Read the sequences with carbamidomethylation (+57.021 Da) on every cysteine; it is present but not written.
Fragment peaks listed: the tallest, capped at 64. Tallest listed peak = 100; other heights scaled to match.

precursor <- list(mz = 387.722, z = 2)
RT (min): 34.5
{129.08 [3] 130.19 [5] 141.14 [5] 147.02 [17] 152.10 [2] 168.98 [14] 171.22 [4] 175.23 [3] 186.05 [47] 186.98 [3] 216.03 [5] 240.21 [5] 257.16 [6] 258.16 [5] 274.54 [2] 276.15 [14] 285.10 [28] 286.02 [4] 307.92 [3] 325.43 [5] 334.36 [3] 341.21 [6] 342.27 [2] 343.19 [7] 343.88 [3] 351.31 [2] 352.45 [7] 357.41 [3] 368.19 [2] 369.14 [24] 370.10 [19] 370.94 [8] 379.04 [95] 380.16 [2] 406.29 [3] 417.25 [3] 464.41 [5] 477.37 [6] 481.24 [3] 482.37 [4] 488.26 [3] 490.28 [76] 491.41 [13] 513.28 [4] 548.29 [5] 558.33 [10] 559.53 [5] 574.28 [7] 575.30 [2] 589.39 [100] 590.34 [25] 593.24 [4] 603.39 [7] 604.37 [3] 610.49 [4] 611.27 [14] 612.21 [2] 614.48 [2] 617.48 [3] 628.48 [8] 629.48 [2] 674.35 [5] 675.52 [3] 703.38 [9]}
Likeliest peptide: ANVTIEK
Reliability: good, 90%
Not ruled out: -
Theoretical neutral mass: 773.4283 Da
Backbone bonds with an ion: 5 of 6
Order not fixed by the main ion series: T4-I5
Labelled peaks: y1-H2O (129.08), y1 (147.02), b2-NH3 (168.98), b2 (186.05), a3 (257.16), y2 (276.15), b3 (285.10), b4-H2O (368.19), b4-NH3 (369.14), prec-H2O²⁺ (379.04), b5-H2O (481.24), y4 (490.28), y4 iso1 (491.41), y5 (589.39), y5 iso1 (590.34), b6-NH3 (611.27), b6-NH3 iso1 (612.21), y6 (703.38)

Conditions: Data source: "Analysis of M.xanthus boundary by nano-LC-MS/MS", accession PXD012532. Sampled organism(s): Myxococcus xanthus DK 1622. Recorded for this sample: strain: DK1622; material: colony cells from interaction zone; medium: CTT agar (1.5%); pairing: wild type with wild type (non-boundary); genotype: wild type. The digest was prepared with trypsin. Which instrument and fragmentation? LTQ Orbitrap Velos and CID. Fragment m/z values are accurate only to about 0.5.